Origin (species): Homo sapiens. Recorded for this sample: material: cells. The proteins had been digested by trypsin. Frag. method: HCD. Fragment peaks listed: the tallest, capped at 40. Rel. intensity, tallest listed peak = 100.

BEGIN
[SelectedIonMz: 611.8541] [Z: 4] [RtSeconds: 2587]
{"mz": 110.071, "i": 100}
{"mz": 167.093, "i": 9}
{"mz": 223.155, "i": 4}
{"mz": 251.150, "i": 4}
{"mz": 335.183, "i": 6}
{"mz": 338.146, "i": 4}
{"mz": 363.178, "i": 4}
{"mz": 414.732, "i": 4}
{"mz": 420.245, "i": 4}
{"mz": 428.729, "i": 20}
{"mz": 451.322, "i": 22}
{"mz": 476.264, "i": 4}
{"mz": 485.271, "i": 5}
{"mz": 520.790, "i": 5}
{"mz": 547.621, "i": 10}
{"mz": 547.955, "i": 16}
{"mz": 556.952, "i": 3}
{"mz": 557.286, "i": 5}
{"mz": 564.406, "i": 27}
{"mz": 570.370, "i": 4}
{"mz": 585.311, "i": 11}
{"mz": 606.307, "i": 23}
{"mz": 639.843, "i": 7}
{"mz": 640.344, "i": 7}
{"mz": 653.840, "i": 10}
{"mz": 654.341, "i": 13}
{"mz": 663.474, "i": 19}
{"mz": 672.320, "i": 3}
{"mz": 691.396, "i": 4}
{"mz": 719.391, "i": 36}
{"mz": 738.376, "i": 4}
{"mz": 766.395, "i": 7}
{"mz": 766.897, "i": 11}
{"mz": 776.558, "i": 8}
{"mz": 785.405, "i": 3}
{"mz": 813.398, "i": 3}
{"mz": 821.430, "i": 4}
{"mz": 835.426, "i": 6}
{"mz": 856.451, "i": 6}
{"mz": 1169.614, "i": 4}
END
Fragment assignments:
- 451.322: y1
- 564.406: y2
- 663.474: y3
- 776.558: y4
- 420.245: b1
- 606.307: b3
- 719.391: b4
- 856.451: b5
- 428.729: b5²⁺
- 485.271: b6²⁺
- 520.790: b7²⁺
- 1169.614: b8
- 585.311: b8²⁺
- 653.840: b9²⁺
- 766.395: b12²⁺
- 556.952: b13³⁺
- 476.264: b6-H2O²⁺
- 691.396: a4
- 223.155: internal-LH-CO
- 251.150: internal-LH
- 338.146: internal-AEH
- 363.178: internal-HPAG
- 110.071: Imm-H
- 557.286: b13³⁺ M+1
- 654.341: b9²⁺ M+1
- 766.897: b12²⁺ M+1
Candidates, best first: {"[+304.2071]-DGELHIAEHPAGHLVLK[+304.2071]": "firm"}
Molecular formula: C98[13C]14H180N26[15N]4O30 | Calculated mass: 2443.3833 Da | Error: +1.6 ppm | Share of listed intensity explained: 81% | Bonds covered: 13 of 16 | Protein: Pumilio homolog 3 (PUM3, Q15397) | Protein's organism: Homo sapiens | Precursor neutral mass: 2443.387 Da